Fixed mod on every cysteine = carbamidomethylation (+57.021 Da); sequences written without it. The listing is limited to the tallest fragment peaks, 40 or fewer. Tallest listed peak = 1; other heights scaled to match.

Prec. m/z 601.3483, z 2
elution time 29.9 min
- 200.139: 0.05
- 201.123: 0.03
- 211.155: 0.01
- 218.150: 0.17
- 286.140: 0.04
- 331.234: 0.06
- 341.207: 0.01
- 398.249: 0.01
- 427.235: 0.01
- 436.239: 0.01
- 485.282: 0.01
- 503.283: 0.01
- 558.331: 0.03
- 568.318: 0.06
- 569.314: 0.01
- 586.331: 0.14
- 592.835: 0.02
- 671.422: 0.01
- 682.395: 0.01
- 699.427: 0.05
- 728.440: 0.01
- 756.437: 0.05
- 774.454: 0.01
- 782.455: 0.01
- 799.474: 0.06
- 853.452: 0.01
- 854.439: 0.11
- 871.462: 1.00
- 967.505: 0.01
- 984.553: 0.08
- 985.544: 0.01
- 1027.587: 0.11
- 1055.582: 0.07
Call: RVAASTLGDIAK
Assignment confidence: confident, 99%
Calculated monoisotopic mass: 1200.6826 Da
Error: -0.5 ppm
Intensity explained: 92%
Species: Leishmania mexicana
Matched peaks:
y2+ 218.150
y3+ 331.234
y5+ 503.283
b4+ 398.249
b5+ 485.282
b6+ 586.331
b8+ 756.437
b9+ 871.462
b9++ 436.239
b10+ 984.553
b11+ 1055.582
y2-H2O+ 200.139
y2-NH3+ 201.123
y11-H2O+ 1027.587
b6-H2O+ 568.318
b7-NH3+ 682.395
b7-H2O++ 341.207
b9-H2O+ 853.452
b9-NH3+ 854.439
b9-H2O++ 427.235
a6+ 558.331
a8+ 728.440
prec-NH3++ 592.835
internal LGD 286.140

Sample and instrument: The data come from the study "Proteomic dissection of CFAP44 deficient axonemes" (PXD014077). Origin (species): Leishmania mexicana MHOM/GT/2001/U1103. Conditions of this sample: strain: MHOM/GT/2001/U1103 Cas9 T7; material: flagellar skeletons (axonemes) of promastigotes; genotype: parental (Cas9 T7); extract: detergent- and salt-insoluble flagellar skeleton fraction. Digestion protease: trypsin. Setup: Q Exactive, HCD.